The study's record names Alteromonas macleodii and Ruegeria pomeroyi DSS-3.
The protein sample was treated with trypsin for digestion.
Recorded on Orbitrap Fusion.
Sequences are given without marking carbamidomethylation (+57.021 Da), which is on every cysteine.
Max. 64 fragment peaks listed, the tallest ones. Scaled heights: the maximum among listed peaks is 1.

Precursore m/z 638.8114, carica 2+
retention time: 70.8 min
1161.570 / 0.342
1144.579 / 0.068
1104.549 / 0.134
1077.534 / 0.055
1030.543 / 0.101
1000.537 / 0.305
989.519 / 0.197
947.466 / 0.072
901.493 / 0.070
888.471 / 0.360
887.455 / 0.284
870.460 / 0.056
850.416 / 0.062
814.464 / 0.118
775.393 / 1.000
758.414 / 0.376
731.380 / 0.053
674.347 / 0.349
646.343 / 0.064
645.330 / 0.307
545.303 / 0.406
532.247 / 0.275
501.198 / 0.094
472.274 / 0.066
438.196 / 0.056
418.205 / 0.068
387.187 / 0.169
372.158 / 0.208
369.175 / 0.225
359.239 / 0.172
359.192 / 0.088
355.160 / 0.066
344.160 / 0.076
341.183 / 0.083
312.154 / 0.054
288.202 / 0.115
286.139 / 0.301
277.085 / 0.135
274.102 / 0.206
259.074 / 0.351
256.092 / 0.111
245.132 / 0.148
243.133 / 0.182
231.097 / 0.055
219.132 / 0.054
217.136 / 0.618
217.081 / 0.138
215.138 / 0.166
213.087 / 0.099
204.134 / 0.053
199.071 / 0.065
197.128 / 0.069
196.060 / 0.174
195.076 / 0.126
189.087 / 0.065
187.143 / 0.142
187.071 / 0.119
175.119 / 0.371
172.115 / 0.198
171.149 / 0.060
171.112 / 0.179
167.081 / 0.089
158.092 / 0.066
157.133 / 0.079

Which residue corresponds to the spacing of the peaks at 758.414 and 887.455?
The gap is 129.041, which matches glutamate (E), residue mass 129.043.

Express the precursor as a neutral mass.
From (m/z − 1.00728) × 2 we get 1275.608 Da.

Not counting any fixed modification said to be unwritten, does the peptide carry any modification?
Yep: oxidation on M2.

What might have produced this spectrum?
EM[+15.9949]LELINNER (0.99)

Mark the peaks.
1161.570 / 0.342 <unassigned>
1144.579 / 0.068 <unassigned>
1104.549 / 0.134 <unassigned>
1077.534 / 0.055 <unassigned>
1030.543 / 0.101 <unassigned>
1000.537 / 0.305 <y8>
989.519 / 0.197 <unassigned>
947.466 / 0.072 <unassigned>
901.493 / 0.070 <unassigned>
888.471 / 0.360 <unassigned>
887.455 / 0.284 <y7>
870.460 / 0.056 <unassigned>
850.416 / 0.062 <unassigned>
814.464 / 0.118 <unassigned>
775.393 / 1.000 <unassigned>
758.414 / 0.376 <y6>
731.380 / 0.053 <unassigned>
674.347 / 0.349 <unassigned>
646.343 / 0.064 <unassigned>
645.330 / 0.307 <y5>
545.303 / 0.406 <unassigned>
532.247 / 0.275 <y4>
501.198 / 0.094 <b4-H2O>
472.274 / 0.066 <unassigned>
438.196 / 0.056 <unassigned>
418.205 / 0.068 <y3>
387.187 / 0.169 <unassigned>
372.158 / 0.208 <b3-H2O>
369.175 / 0.225 <unassigned>
359.239 / 0.172 <unassigned>
359.192 / 0.088 <unassigned>
355.160 / 0.066 <unassigned>
344.160 / 0.076 <unassigned>
341.183 / 0.083 <unassigned>
312.154 / 0.054 <unassigned>
288.202 / 0.115 <unassigned>
286.139 / 0.301 <unassigned>
277.085 / 0.135 <b2>
274.102 / 0.206 <unassigned>
259.074 / 0.351 <b2-H2O>
256.092 / 0.111 <unassigned>
245.132 / 0.148 <unassigned>
243.133 / 0.182 <unassigned>
231.097 / 0.055 <unassigned>
219.132 / 0.054 <unassigned>
217.136 / 0.618 <unassigned>
217.081 / 0.138 <unassigned>
215.138 / 0.166 <unassigned>
213.087 / 0.099 <b2-CH4SO>
204.134 / 0.053 <unassigned>
199.071 / 0.065 <unassigned>
197.128 / 0.069 <unassigned>
196.060 / 0.174 <unassigned>
195.076 / 0.126 <unassigned>
189.087 / 0.065 <unassigned>
187.143 / 0.142 <unassigned>
187.071 / 0.119 <unassigned>
175.119 / 0.371 <y1>
172.115 / 0.198 <unassigned>
171.149 / 0.060 <unassigned>
171.112 / 0.179 <unassigned>
167.081 / 0.089 <unassigned>
158.092 / 0.066 <y1-NH3>
157.133 / 0.079 <unassigned>
Likely interfering peptide: IGDTLTEGEALR [z=2] - b2 (171.112) | b3 (286.139) | y2 (288.202) | y3 (359.239) | b4 (387.187) | y5 (545.303) | y6 (674.347) | y7 (775.393) | y8 (888.471) | y9 (989.519) | y10 (1104.549) | y11 (1161.570)